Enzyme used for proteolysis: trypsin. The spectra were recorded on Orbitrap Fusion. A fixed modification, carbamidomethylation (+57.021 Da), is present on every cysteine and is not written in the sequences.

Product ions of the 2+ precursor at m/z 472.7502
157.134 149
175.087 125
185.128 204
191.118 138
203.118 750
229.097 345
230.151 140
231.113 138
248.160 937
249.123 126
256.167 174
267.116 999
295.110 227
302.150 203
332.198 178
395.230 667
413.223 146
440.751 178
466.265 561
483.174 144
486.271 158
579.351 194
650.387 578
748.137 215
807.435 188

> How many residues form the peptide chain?
8 amino acid residues.

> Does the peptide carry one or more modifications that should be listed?
Yes. On the peptide: oxidation on M1.

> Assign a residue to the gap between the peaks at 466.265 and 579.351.
The residue matching the gap of 113.086 is leucine or isoleucine (L/I), residue mass 113.084.

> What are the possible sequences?
M[+15.9949]FAIAFTK (prob. 0.99)

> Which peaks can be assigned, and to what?
248.160	y2
395.230	y3
466.265	y4
579.351	y5
650.387	y6
295.110	b2
230.151	y2-H2O
231.113	b2-CH4SO
302.150	b3-CH4SO
486.271	b5-CH4SO
267.116	a2
440.751	precursor-CH4SO²⁺
157.134	AI-CO internal
185.128	AI internal
249.123	FT internal
256.167	AIA internal
332.198	FAI internal

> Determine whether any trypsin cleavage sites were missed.
No.

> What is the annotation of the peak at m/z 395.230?
The m/z 395.230 peak is y3, meaning the last 3 residues (FTK), charge 1+.

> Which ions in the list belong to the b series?
b2.